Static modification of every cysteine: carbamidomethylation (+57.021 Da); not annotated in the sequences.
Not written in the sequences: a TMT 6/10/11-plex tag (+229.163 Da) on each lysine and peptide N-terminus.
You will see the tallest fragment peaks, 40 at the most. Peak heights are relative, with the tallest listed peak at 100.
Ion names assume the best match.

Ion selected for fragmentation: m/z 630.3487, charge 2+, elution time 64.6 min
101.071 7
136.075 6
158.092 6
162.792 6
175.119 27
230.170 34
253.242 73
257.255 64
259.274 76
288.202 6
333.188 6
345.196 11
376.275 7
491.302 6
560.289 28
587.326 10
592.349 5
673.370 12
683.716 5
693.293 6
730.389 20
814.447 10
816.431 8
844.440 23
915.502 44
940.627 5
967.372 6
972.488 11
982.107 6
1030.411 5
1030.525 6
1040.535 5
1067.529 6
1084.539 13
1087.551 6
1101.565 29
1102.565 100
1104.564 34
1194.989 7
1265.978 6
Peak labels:
175.119 y1 +R
288.202 y2 +I
587.326 y5 +GNQ
814.447 y7 +NL
915.502 y8 +T
345.196 b1 +D
560.289 b3 +TN
673.370 b4 +L
730.389 b5 +G
844.440 b6 +N
972.488 b7 +Q
158.092 y1-NH3
101.071 imm(Q)
230.170 whole tag
Top hit: DTNLGNQIR
ID confidence: almost certain, 99%
Could also be: none close
Modified residues: only the fixed ones; Mass error: -0.3 ppm; Source protein: Nesprin-1 (MGAL_10B088968, A0A8B6F2T3); Taxon: Mytilus galloprovincialis; Precursor neutral mass: 1258.683 Da; Residues whose order the peaks leave open: none

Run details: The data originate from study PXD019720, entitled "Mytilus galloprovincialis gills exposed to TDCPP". The sample derives from Mytilus galloprovincialis. Conditions of this sample: run type: fraction series; material: gills; mixed conditions: control, solvent control (acetone) and TDCPP 10 µg/L at 7 and 28 days; extract: high pH reversed-phase peptide fraction; fraction: fraction 3. The proteins had been digested by trypsin. Which instrument? LTQ Orbitrap Elite.